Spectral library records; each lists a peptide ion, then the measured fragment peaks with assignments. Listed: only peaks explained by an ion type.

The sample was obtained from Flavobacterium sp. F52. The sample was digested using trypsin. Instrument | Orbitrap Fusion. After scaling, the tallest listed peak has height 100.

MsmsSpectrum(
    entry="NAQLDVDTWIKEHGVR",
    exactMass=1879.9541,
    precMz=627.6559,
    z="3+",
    ions={883.965: (9.6, "y15²⁺"), 848.941: (64.2, "y14²⁺+i"), 848.438: (47.8, "y14²⁺"), 840.428: (39.8, "y14-NH3²⁺+i"), 839.930: (26.7, "y14-NH3²⁺"), 839.438: (5.2, "y14-H2O²⁺"), 838.488: (4.7, "y7"), 784.914: (100.0, "y13²⁺+i"), 784.412: (87.9, "y13²⁺"), 727.869: (75.5, "y12²⁺"), 725.401: (21.9, "y6"), 670.357: (25.0, "y11²⁺"), 621.645: (8.1, "p-H2O³⁺"), 621.323: (22.2, "y10²⁺+i"), 620.820: (18.6, "y10²⁺"), 597.309: (19.4, "y5"), 589.638: (4.4, "y15³⁺"), 565.963: (9.5, "y14³⁺"), 563.307: (18.7, "y9²⁺"), 512.782: (4.4, "y8²⁺"), 468.270: (8.2, "y4"), 427.231: (10.8, "b4"), 331.208: (8.4, "y3"), 330.128: (4.8, "internal DVD"), 314.146: (18.3, "b3")}
)
Confidence: almost certain